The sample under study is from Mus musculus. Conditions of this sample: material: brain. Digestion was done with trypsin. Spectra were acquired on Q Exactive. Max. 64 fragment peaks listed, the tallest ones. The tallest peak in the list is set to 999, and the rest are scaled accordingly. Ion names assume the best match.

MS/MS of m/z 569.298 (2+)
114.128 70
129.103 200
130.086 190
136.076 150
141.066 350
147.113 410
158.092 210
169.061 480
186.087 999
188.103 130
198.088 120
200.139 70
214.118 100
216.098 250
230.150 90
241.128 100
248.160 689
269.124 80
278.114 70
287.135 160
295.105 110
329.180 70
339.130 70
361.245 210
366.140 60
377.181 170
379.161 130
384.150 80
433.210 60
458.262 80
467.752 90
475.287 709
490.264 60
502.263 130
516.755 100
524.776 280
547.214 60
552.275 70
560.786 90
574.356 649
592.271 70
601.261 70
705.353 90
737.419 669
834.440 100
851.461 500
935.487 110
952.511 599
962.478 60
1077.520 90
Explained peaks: 147.113 is y1 +K | 248.160 is y2 +T | 361.245 is y3 +I | 475.287 is y4 +N | 574.356 is y5 +V | 737.419 is y6 +Y | 851.461 is y7 +N | 952.511 is y8 +T | 186.087 is b2 +AN | 287.135 is b3 +T | 129.103 is y1-H2O | 130.086 is y1-NH3 | 230.150 is y2-H2O | 458.262 is y4-NH3 | 834.440 is y7-NH3 | 935.487 is y8-NH3 | 467.752 is y8-H2O(2+) | 524.776 is y9-H2O(2+) | 169.061 is b2-NH3 | 269.124 is b3-H2O | 384.150 is b4-NH3 | 547.214 is b5-NH3 | 158.092 is a2 | 560.786 is prec-NH3(2+) | 188.103 is NT-CO internal | 198.088 is NT-H2O internal | 214.118 is VN internal | 216.098 is NT internal | 278.114 is NY internal | 329.180 is NIT internal | 377.181 is NYV internal | 379.161 is TNY internal | 490.264 is YVNI internal | 136.076 is Imm-Y
Candidate peptides:
1) ANTNYVNITK | very strong
Modified residues: none
Formula: C49H80N14O17
Calculated monoisotopic mass: 1136.5826 Da
Intensity explained: 85%
Backbone bonds with an ion: 8 of 9
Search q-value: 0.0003
Protein: Potassium voltage-gated channel subfamily A member 2 (Kcna2, P63141)
Location: 485-494
Taxon: Mus musculus
Peptide ends: one end was not made by the enzyme
Residues whose order the peaks leave open: A1-N2